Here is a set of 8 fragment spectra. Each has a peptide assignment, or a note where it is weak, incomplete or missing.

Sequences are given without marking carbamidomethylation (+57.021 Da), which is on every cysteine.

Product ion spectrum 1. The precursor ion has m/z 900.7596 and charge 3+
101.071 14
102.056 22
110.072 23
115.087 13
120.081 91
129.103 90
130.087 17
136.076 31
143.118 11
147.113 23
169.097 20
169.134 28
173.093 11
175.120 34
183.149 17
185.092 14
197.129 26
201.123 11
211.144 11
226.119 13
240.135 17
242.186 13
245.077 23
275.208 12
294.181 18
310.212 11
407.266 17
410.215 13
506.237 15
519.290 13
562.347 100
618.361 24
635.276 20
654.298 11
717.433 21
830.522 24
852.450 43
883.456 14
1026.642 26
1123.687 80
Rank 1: SRFDES(+79.97)SDEDEVVPPVLVVSSGLR picked at isotope +2
Confidence in the match: 45%
Could also be: SRFDESS(+79.97)DEDEVVPPVLVVSSGLR picked at isotope +2 (45%)
These differ only in where the modification sits.
Annotated peaks under the best match: 562.347: y11²⁺, 120.081: imm F, 1123.687: y11, 175.120: y1, 169.134: int. VP-CO, 197.129: int. VP, 1026.642: y10, 830.522: y8, 618.361: y6, 245.077: int. DE, 102.056: imm E, 717.433: y7, 635.276: b5, 294.181: int. VPP, 407.266: int. PPVL, 506.237: b4, 519.290: y5, 310.212: int. PVL

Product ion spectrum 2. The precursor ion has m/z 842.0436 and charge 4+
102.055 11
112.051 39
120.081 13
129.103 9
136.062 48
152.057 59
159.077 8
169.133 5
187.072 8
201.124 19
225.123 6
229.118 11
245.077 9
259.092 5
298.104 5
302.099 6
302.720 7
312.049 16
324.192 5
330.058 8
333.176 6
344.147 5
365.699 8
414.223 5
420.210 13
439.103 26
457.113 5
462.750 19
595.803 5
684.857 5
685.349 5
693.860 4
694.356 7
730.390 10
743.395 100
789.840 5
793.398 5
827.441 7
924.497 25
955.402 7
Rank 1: VEDADEEGDDS(+79.97)DFS(+79.97)DDEEEEEEEKREK picked at isotope +1
Confidence in the match: 60%
Could also be: none of these (40%)
Annotated peaks: 201.124: a2, 120.081: imm F, 229.118: b2, 102.055: imm E, 129.103: y1-H2O, 955.402: y15-H3PO4²⁺, 344.147: b3, 789.840: y12²⁺

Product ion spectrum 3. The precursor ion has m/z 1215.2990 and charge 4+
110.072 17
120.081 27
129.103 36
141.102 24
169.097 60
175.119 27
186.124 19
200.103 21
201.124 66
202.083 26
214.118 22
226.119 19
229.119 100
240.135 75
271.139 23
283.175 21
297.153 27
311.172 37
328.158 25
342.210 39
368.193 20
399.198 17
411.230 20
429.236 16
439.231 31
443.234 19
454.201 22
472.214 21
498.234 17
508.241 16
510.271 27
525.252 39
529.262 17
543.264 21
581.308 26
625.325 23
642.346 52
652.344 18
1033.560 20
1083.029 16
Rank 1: ISVGSTVNSLPTRSTSPSGDDTDHGDERQDS(+79.97)PITSIDDDSHARPR
Confidence in the match: 20%
Could also be: QQQQQQQQQQQQQQQQQQQQQQQQQQQQGWPPSHPT(+79.97)PSK picked at isotope +2 (10%); none of these (70%)
Annotated peaks under the best match: 201.124: b2, 175.119: y1, 110.072: imm H

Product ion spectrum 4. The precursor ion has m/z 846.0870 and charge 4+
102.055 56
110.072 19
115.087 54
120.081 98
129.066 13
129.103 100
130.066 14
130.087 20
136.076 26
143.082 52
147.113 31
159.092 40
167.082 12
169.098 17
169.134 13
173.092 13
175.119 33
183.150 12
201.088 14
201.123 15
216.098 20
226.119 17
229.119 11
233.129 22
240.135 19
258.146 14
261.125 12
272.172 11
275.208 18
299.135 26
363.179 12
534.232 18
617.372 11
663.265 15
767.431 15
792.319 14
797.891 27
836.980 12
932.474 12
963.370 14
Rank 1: AAEES(+79.97)DDDDDFEVVKNNEDDDWENVEKK picked at isotope +2
Confidence in the match: 45%
Could also be: AAEES(+79.97)DDDDDFEVVKNN(+0.98)EDDDWENVEKK picked at isotope +1 (5%); AAEES(+79.97)DDDDDFEVVKN(+0.98)NEDDDWENVEKK picked at isotope +1 (5%); none of these (45%)
The extra dalton could be deamidation or an isotope peak.
Annotated peaks under the best match: 129.103: y1-H2O, 120.081: imm F, 102.055: imm E, 115.087: a2, 143.082: b2, 159.092: imm W, 147.113: y1, 130.087: y1-NH3, 275.208: y2, 932.474: y7

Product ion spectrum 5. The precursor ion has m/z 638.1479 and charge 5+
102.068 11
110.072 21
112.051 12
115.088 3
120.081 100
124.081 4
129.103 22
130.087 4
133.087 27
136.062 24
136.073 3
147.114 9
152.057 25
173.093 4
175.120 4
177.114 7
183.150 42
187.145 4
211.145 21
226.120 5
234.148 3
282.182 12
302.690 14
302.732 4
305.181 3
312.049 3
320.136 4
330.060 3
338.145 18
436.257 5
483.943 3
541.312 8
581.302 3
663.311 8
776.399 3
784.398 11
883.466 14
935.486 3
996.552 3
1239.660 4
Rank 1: EAHPDILTTAKAIGNGFPIAATIVNEHVASK picked at isotope +1
Confidence in the match: 80%
Could also be: EAHPDILTTAKAIGN(+0.98)GFPIAATIVNEHVASK (10%)
The extra dalton could be deamidation or an isotope peak.
Annotated peaks under the best match: 120.081: imm F, 183.150: int. PI-CO, 129.103: y1-H2O, 211.145: int. PI, 110.072: imm H, 338.145: b3, 883.466: y8, 282.182: int. PIA, 784.398: y7, 147.114: y1, 663.311: b6, 541.312: y5, 130.087: y1-NH3, 320.136: b3-H2O, 173.093: a2, 1239.660: y12, 996.552: y9, 234.148: y2, 776.399: b7, 305.181: y3, 483.943: y14³⁺

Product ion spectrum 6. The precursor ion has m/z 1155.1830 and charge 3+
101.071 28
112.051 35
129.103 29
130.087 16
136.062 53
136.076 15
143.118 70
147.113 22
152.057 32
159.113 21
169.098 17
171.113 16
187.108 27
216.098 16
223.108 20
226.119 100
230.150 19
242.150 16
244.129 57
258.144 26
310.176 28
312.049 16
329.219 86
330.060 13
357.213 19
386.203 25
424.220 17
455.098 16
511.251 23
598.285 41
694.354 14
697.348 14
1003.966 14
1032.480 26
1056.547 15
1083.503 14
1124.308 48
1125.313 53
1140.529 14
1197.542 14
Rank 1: VSGIQSNGDLNNTGGGGGGGGGTTGRPAS(+79.97)NSVSSNYK picked at isotope +2
Confidence in the match: 45%
Could also be: VSGIQSNGDLNNTGGGGGGGGGT(+79.97)TGRPASNSVSSNYK picked at isotope +2 (15%); VSGIQSNGDLNNTGGGGGGGGGTT(+79.97)GRPASNSVSSNYK picked at isotope +2 (15%); VSGIQSNGDLNNTGGGGGGGGGTTGRPASNS(+79.97)VSSNYK picked at isotope +2 (10%)
These differ only in where the modification sits.
Annotated peaks under the best match: 226.119: b3-H2O, 329.219: a4, 244.129: b3, 598.285: y5, 129.103: y1-H2O, 101.071: imm Q, 310.176: y2, 187.108: b2, 258.144: int. SGI, 1032.480: y24-H3PO4²⁺, 386.203: int. SGIQ, 511.251: y4, 147.113: y1, 159.113: a2, 357.213: b4, 169.098: b2-H2O, 424.220: y3, 216.098: int. TGG, 130.087: y1-NH3, 136.076: imm Y, 1003.966: y23-H3PO4²⁺, 697.348: y6

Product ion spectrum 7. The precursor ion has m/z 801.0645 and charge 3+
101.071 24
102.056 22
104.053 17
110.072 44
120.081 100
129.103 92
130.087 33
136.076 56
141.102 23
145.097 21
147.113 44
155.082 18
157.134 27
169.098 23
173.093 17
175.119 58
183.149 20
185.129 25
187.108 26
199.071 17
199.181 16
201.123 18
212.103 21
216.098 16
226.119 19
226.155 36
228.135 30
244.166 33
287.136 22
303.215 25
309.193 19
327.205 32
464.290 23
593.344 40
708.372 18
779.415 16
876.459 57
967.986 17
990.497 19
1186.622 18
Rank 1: AILNNPSTY(+79.97)EILNPADFGLTR picked at isotope +2
Confidence in the match: 40%
Could also be: AILNNPS(+79.97)TYEILNPADFGLTR picked at isotope +2 (30%); AILNNPST(+79.97)YEILNPADFGLTR picked at isotope +2 (15%)
These differ only in where the modification sits.
Annotated peaks under the best match: 120.081: imm F, 175.119: y1, 876.459: y8, 136.076: imm Y, 593.344: y5, 157.134: a2, 185.129: b2, 102.056: imm E, 990.497: y9, 708.372: y6, 779.415: y7

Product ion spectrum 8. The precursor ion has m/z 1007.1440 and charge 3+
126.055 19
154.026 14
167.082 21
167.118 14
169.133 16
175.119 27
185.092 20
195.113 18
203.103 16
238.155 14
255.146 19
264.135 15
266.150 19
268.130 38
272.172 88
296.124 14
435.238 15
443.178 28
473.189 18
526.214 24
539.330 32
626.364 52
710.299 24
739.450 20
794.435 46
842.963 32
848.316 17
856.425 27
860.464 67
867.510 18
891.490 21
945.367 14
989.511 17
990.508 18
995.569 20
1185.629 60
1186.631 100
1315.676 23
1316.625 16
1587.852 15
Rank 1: ASS(+79.97)PVQES(+79.97)PPPPPPPAAQQQQISGPIPR picked at isotope +1
Confidence in the match: 65%
Could also be: AS(+79.97)SPVQES(+79.97)PPPPPPPAAQQQQISGPIPR picked at isotope +1 (15%); AS(+79.97)S(+79.97)PVQESPPPPPPPAAQQQQISGPIPR picked at isotope +1 (5%)
These differ only in where the modification sits.
Annotated peaks under the best match: 272.172: y2, 626.364: y6, 794.435: y15²⁺, 539.330: y5, 842.963: y16²⁺, 175.119: y1, 891.490: y17²⁺, 995.569: y9, 739.450: y7, 266.150: int. PPA, 255.146: y2-NH3, 867.510: y8, 848.316: b8-H3PO4, 1587.852: y15, 945.367: b9-H3PO4

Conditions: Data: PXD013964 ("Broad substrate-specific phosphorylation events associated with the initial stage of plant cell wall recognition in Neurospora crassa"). Organism(s): Neurospora crassa. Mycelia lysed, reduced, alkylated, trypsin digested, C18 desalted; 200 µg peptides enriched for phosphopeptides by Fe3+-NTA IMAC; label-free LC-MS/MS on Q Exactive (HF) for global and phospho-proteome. The digesting enzyme was trypsin.